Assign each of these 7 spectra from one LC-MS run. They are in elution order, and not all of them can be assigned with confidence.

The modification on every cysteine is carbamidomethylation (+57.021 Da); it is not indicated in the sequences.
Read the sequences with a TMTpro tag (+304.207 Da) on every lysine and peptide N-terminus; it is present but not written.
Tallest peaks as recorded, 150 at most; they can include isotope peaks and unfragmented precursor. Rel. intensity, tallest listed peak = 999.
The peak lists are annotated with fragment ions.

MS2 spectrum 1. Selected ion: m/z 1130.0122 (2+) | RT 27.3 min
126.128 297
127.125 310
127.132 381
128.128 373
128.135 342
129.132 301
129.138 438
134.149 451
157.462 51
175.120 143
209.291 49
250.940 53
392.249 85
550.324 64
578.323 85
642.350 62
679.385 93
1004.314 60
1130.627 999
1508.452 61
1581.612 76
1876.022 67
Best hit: unidentified

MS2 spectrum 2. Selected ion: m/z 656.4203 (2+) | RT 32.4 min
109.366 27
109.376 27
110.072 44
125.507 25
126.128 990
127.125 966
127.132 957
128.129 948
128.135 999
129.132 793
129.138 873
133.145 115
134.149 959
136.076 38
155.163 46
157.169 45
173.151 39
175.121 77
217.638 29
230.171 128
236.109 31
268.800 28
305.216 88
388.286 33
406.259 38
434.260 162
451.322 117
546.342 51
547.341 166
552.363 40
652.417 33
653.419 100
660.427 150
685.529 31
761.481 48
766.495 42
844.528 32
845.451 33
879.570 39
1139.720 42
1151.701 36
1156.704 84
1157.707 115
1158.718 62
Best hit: no confident match

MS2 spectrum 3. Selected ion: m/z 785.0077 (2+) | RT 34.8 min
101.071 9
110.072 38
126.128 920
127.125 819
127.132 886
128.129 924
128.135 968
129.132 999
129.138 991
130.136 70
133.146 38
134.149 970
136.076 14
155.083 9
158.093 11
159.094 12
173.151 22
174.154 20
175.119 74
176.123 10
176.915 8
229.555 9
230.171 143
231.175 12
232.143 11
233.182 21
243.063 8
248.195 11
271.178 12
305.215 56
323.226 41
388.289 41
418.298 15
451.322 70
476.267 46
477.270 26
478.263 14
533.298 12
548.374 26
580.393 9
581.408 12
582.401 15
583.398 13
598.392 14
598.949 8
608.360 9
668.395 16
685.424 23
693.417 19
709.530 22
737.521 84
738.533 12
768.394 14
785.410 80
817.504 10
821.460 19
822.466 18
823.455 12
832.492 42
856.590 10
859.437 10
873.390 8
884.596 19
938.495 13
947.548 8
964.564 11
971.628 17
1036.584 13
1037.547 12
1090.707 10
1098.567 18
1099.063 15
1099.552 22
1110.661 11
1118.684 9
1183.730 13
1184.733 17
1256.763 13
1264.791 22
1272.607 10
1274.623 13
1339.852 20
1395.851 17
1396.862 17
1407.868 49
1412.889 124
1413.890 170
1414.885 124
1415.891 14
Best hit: no confident match

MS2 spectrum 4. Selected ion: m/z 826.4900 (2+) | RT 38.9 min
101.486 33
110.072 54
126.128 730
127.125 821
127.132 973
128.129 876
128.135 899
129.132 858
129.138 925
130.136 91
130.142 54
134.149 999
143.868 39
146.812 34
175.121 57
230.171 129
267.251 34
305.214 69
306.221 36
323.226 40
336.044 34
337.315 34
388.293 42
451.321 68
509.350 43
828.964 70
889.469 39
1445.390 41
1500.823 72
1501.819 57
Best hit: unassigned

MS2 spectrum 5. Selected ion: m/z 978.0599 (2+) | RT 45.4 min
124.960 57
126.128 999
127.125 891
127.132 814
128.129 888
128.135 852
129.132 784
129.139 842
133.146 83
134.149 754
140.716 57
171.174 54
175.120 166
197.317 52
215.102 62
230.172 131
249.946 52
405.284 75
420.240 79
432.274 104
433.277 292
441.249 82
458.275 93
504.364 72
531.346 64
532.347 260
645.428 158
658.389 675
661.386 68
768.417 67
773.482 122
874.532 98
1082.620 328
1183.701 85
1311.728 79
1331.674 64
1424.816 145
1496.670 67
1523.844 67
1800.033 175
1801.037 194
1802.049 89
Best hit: not identified

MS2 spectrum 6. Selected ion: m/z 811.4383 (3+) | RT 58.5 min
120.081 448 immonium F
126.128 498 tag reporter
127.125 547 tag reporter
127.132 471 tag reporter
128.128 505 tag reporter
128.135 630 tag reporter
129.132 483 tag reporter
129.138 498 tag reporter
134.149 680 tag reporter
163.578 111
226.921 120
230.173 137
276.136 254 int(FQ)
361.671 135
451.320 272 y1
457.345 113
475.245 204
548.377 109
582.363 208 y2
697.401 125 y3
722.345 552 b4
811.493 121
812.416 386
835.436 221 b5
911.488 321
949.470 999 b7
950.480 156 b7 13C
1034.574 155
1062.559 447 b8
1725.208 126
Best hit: ECGALGGLFQAIVNDMK as its M+1 isotope
How sure: 0.90
Other candidates: none in contention

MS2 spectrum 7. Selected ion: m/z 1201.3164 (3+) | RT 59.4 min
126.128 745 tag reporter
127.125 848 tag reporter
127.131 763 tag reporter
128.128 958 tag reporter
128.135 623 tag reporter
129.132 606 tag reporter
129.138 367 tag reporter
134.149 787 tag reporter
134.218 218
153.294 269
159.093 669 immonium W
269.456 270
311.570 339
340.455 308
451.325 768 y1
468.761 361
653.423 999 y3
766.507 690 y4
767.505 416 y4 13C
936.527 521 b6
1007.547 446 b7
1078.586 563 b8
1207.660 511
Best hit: LQFGGEAAQGEAWSWLATNQLSSVITTK
How sure: 0.60
Other candidates: none in contention

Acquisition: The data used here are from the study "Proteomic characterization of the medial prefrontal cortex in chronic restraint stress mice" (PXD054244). The sample analysed here came from Mus musculus. Experimental condition: material: medial prefrontal cortex. Protease: trypsin. Instrument of acquisition: Orbitrap Fusion Lumos.